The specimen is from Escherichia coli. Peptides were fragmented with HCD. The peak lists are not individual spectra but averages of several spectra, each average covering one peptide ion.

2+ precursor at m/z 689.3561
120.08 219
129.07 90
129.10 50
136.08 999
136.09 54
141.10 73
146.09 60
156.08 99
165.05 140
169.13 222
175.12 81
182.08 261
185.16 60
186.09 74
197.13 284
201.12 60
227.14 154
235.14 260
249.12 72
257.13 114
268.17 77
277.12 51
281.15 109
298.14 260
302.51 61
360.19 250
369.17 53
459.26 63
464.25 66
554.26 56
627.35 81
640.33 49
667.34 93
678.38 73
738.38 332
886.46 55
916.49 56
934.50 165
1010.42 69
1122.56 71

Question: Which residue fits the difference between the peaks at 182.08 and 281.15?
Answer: The match is valine (V): gap 99.07, residue mass 99.07.

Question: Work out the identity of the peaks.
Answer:
y1 +Y: 182.08
y2 +V: 281.15
y5 +PVY: 640.33
b2 +AG: 129.07
b3 +Q: 257.13
b6 +PAE: 554.26
b7 +L: 667.34
b8 +A: 738.38
b10 +PV: 934.50
b10-18: 916.49
internal PV-28: 169.13
internal GQ: 186.09
internal PV: 197.13
internal APV: 268.17
internal PAE: 298.14
internal PVY: 360.19
internal PVYV: 459.26
Imm-Y: 136.08

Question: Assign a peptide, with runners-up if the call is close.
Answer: AGQPAELAPVYVY [99%]

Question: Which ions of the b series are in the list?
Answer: b2, b3, b6, b7, b8 and b10.